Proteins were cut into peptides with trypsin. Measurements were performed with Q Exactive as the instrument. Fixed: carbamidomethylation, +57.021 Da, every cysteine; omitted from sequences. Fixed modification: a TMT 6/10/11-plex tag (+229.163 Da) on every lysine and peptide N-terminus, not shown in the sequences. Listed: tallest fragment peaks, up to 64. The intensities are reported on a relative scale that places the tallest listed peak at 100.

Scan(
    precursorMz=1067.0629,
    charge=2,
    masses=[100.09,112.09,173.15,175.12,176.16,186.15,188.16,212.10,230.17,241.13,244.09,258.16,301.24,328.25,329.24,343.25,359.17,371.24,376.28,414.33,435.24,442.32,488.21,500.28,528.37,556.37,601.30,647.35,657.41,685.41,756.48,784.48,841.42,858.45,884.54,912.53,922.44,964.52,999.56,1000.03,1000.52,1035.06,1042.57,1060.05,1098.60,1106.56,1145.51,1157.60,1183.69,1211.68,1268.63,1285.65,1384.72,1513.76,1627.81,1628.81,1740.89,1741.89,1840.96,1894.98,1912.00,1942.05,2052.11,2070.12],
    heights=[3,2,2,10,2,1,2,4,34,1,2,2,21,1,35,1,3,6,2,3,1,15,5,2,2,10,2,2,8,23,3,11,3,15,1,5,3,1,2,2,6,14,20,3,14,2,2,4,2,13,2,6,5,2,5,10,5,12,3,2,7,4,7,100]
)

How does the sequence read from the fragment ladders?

The 2+ precursor ion, m/z 1067.0629, has neutral mass 2132.111 Da.

Starting from water plus a proton (19.018), the y series reads from the C-terminus:
y1 175.12: +156.10 = R
y3 435.24: +260.12 = tentatively L/I + M(+15.99), or P + Y, order unknown
y? 922.44: +487.20 = a gap (residues unknown)
y? 1106.56: +184.12 = tentatively A + L/I, order unknown
Spacing between the final y ion and MH+: 1026.56 = a gap (residues unknown)

The b ladder begins at 1.007 (a proton) and is read from the N-terminus:
b1 329.24: +328.23 = V with the terminal +229.16
b2 442.32: +113.08 = L/I
b3 556.37: +114.05 = N
b4 685.41: +129.04 = E
b5 784.48: +99.07 = V
b6 912.53: +128.05 = Q
b? 1098.60: +186.07 = tentatively W, or A + D, or E + G, order unknown
b? 1211.68: +113.08 = L/I

Given the precursor mass, the b ion at 912.53 and the y ion at 1106.56 break bonds that are 115.04 apart: D
Given the precursor mass, the b ion at 1098.60 and the y ion at 1106.56 break bonds that are 71.03 apart: A

The steps fix VLNEVQDAL[487.20 Da][260.12 Da]R, where a mass stands for residues that they leave open. L is written for L/I.

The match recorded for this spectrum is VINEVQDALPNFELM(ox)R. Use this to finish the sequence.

Gap 487.20 -> PNFE (487.207)
Gap 260.12 -> LM(ox) (260.119)
The whole peptide comes to 2132.114 Da, against 2132.111 measured.

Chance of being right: 99%
What each peak is:
ion	m/z
b1	329.24
cleaved tag	230.17
b4	685.41
a1	301.24
y9-CH4SO	1042.57
b2	442.32
y7-CH4SO	858.45
b8	1098.60
precursor-CH4SO²⁺	1035.06
b9	1211.68
b5	784.48
y1	175.12
b3	556.37
a4	657.41
y11-CH4SO	1285.65
y3-CH4SO	371.24
y14-CH4SO	1627.81
int(PNFE)	488.21
b6	912.53
y12-CH4SO	1384.72
y15-CH4SO	1740.89
y10-CH4SO	1157.60
a2	414.33
int(PNF)	359.17
a5	756.48
y7	922.44
int(PNFEL)	601.30
y13-CH4SO	1513.76
y5-CH4SO	647.35
a3	528.37
R-NH3 immonium	112.09
y2-CH4SO	258.16
y9	1106.56
y4-CH4SO	500.28
a9	1183.69
y3	435.24
a6	884.54